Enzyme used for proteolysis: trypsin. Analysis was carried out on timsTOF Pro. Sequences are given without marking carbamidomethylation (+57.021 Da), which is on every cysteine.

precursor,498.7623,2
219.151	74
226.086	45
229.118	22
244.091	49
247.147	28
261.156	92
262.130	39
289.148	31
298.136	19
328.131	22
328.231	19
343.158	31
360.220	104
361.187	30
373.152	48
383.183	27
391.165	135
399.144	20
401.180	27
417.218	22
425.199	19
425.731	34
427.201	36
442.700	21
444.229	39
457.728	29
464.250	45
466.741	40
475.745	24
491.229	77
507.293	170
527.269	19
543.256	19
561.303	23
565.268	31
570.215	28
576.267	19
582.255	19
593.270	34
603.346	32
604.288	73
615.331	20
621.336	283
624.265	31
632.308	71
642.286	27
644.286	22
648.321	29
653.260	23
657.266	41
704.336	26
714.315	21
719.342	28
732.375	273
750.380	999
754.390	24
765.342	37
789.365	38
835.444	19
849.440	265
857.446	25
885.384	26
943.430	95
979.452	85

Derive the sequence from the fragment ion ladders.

With m/z 498.7623 and charge 2+, the precursor has a neutral mass of 995.510 Da.

y series | from C-terminus | start H2O + H+ (19.018):
y2 261.156: +242.138 = a gap (could be E + L/I, or K + N, in either order)
y3 360.220: +99.064 = V
y4 507.293: +147.073 = F
y5 621.336: +114.043 = N
y6 750.380: +129.044 = E
y7 849.440: +99.060 = V
End of the y ladder to MH+: 147.08 = F

These steps get as far as FVENFV[242.138], leaving the gaps open.

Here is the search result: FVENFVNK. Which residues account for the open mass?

The gap of 242.138 is NK, calculated 242.138.
Its calculated mass is 995.508 Da, and the precursor gives 995.510.

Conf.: 0.99
Peak annotations: a2 = 219.151 | int(VE) = 229.118 | int(EN) = 244.091 | b2 = 247.147 | y2 = 261.156 | y3 = 360.220 | int(NFV) = 361.187 | y4 = 507.293 | y5 = 621.336 | b6-17 = 719.342 | y6-18 = 732.375 | y6 = 750.380 | y7 = 849.440